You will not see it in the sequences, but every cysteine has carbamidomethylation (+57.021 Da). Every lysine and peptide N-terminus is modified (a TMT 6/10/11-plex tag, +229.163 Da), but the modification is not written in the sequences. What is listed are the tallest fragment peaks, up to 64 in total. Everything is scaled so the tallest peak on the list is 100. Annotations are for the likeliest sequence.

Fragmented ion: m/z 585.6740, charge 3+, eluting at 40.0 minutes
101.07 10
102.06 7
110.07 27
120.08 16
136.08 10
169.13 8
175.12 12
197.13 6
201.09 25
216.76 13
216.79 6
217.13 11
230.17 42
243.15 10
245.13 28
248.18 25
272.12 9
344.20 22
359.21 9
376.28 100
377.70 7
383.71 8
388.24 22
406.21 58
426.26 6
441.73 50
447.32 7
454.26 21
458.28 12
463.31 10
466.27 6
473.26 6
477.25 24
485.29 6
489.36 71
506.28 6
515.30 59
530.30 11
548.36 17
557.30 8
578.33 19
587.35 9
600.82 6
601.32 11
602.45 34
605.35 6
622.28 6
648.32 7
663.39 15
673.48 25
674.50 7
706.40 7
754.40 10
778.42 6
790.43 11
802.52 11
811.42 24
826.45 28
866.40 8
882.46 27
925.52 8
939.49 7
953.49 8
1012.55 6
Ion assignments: 376.28 -> y1, 489.36 -> y2, 602.45 -> y3, 673.48 -> y4, 802.52 -> y5, 388.24 -> b2, 485.29 -> b3, 754.40 -> b6, 811.42 -> b7, 882.46 -> b8, 953.49 -> b9, 578.33 -> y10-H2O^2+, 272.12 -> int(AAE), 102.06 -> immonium E, 230.17 -> whole tag
Proposed sequence: SAPPGDGAAEALLK [0.99]
PTMs: only the fixed ones
Formula: C72[13C]8H133N17[15N]2O24
Calculated mass: 1753.9980 Da
Error: +1.2 ppm
Bonds covered: 10 of 13
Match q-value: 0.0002
Neutral mass: 1754.000 Da

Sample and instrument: The material is from Rattus norvegicus. Conditions of this sample: material: adenohypophysis; multiplexed conditions: negative control and GnRH (gonadorelin) treated. Proteins were subjected to digestion with trypsin. Mass spectrometer: Q Exactive HF. Fragmentation method: HCD.